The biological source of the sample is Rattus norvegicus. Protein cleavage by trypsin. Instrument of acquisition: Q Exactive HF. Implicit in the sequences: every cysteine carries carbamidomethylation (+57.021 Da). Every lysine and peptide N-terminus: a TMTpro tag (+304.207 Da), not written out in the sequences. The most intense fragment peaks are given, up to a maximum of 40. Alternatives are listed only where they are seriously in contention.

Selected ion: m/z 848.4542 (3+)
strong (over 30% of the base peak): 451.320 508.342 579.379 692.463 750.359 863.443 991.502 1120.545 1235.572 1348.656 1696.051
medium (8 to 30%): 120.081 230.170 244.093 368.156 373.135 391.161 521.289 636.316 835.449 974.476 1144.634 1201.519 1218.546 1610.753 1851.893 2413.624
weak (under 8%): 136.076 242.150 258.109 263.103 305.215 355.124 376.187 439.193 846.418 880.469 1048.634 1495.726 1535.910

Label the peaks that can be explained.
| m/z | ion |
|---|---|
| 451.320 | y1 +K |
| 508.342 | y2 +G |
| 579.379 | y3 +A |
| 692.463 | y4 +L |
| 1048.634 | y7 +DQI |
| 521.289 | b2 +SE |
| 636.316 | b3 +N[Deamidated] |
| 750.359 | b4 +N |
| 863.443 | b5 +L |
| 991.502 | b6 +Q |
| 1120.545 | b7 +E |
| 1235.572 | b8 +D |
| 1348.656 | b9 +L |
| 1495.726 | b10 +F |
| 1610.753 | b11 +D |
| 1851.893 | b13 +QI |
| 846.418 | b5-NH3 |
| 974.476 | b6-NH3 |
| 1218.546 | b8-NH3 |
| 835.449 | a5 |
| 242.150 | internal LQ |
| 244.093 | internal DQ |
| 258.109 | internal QE |
| 263.103 | internal FD |
| 355.124 | internal QED-H2O |
| 373.135 | internal QED |
| 376.187 | internal DLF |
| 391.161 | internal FDQ |
| 120.081 | imm(F) |
| 305.215 | tag ion |

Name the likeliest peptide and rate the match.
SEN[Deamidated]NLQEDLFDQILAGK
How sure: confident, 98%